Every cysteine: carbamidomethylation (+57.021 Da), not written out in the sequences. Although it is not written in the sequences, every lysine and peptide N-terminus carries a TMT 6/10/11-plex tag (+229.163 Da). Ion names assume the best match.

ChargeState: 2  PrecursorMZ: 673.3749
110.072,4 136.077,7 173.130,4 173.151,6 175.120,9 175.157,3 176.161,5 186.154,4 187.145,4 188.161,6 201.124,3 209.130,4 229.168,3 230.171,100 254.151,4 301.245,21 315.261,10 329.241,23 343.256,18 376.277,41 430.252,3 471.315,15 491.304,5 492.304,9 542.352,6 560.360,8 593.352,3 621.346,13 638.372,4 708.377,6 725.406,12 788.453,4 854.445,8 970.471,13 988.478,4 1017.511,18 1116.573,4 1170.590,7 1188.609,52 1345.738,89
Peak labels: [(376.277, "y1"), (491.304, "y2"), (638.372, "y3"), (725.406, "y4"), (854.445, "y5"), (1017.511, "y6"), (329.241, "b1"), (492.304, "b2"), (621.346, "b3"), (708.377, "b4"), (970.471, "b6"), (301.245, "a1"), (593.352, "a3"), (1345.738, "precursor"), (136.077, "Imm-Y"), (230.171, "cleaved tag")]
Peptide matches: {"VYESFDK": 0.99}
Modified residues: only the fixed ones
Formula: C57[13C]8H98N10[15N]2O18
Monoisotopic mass: 1344.7331 Da
Mass error: +1.6 ppm
Bond coverage: 6 of 6
Protein match: EF-hand domain-containing protein (H16_B1628, Q0K0R1)
Protein positions: 80-86
Observed mass: 1344.735 Da

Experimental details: The biological material was derived from Cupriavidus necator H16. Experimental condition: strain: H16; material: cells. Cleaved with trypsin. Tandem mass spectra were obtained on Q Exactive. Multiply charged fragments may be listed at their singly charged m/z, since the data were charge-deconvoluted.